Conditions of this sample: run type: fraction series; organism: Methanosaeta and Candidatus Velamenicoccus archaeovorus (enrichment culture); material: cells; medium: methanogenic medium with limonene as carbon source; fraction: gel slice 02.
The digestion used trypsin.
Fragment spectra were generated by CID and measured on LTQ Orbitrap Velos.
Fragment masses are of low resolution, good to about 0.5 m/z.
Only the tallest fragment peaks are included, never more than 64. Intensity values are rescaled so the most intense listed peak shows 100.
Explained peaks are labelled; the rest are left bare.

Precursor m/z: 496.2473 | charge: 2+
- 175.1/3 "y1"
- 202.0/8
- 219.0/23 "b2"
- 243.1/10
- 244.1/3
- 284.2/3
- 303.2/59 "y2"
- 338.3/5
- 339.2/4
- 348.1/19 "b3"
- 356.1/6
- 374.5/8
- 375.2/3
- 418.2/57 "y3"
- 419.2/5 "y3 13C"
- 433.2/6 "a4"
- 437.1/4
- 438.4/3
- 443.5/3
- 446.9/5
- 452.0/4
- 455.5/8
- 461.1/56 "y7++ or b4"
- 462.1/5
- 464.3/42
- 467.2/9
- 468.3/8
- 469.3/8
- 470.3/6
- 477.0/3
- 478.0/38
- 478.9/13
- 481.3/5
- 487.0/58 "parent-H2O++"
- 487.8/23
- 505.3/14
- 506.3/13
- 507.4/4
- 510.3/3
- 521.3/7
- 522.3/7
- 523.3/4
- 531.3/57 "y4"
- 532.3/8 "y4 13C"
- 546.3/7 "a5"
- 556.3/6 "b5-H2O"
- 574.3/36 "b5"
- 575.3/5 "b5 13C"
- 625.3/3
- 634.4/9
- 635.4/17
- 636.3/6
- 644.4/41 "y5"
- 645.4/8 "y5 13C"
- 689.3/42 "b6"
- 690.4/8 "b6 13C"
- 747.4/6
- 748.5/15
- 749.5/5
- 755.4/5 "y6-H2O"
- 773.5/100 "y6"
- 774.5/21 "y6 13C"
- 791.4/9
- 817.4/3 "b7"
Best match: AM[+15.9949]ELIDQR
Est. probability: 99%
Competing matches: none in contention
Modifications: oxidation on M2
Monoisotopic mass: 990.4804 Da
Precursor mass error: -0.4 ppm
Intensity explained: 64%
Cleavages seen: 6 of 7
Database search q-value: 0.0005
Residues the ladder does not order: A1-M2